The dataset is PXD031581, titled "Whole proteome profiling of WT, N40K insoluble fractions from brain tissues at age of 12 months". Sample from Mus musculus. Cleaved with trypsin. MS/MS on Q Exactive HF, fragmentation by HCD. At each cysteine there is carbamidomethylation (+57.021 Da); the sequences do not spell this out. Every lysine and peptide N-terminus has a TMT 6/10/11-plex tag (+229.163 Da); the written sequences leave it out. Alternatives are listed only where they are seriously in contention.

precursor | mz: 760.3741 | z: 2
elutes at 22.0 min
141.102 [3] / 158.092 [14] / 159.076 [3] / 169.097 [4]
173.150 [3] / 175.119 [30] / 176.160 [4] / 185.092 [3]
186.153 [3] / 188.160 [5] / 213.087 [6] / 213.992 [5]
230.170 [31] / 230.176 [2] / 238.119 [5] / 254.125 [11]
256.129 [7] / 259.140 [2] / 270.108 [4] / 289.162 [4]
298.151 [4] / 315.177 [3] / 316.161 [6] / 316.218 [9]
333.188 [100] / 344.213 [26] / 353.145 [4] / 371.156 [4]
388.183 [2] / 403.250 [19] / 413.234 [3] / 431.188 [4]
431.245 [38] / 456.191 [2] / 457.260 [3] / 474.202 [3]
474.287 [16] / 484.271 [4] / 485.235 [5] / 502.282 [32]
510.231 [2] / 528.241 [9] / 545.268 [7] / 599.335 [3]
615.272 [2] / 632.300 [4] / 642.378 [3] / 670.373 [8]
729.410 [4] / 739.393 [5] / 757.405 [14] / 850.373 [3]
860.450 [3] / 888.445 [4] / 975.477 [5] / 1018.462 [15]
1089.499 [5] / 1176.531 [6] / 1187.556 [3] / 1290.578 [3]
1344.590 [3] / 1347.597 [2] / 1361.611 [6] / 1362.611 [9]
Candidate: NSAPASMSPDGTR
Confidence in the match: near certain, 99%
Mods: only the fixed ones | Calculated monoisotopic mass: 1518.7299 Da | Error: +2.4 ppm | Explained intensity: 85% | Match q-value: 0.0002 | Observed mass: 1518.734 Da
Interpreted peaks: 141.102 int AP-28, 158.092 y1-17, 159.076 int SA, 169.097 int AP, 175.119 y1, 185.092 int SP, 213.087 int PD, 230.170 cleaved tag, 238.119 int SAP-18, 256.129 int SAP, 259.140 y2-17, 270.108 int PDG, 315.177 y3-18, 316.161 y3-17, 316.218 a1, 333.188 y3, 344.213 b1, 371.156 int PDGT, 403.250 a2, 413.234 b2-18, 431.188 y4-17, 431.245 b2, 474.202 int PASMS, 474.287 a3, 484.271 b3-18, 502.282 b3, 528.241 y5-17, 545.268 y5, 599.335 b4, 615.272 y6-17, 632.300 y6, 642.378 a5, 670.373 b5, 729.410 a6, 739.393 b6-18, 757.405 b6, 850.373 y8, 860.450 a7, 888.445 b7, 975.477 b8, 1018.462 y10, 1089.499 y11, 1176.531 y12, 1187.556 b10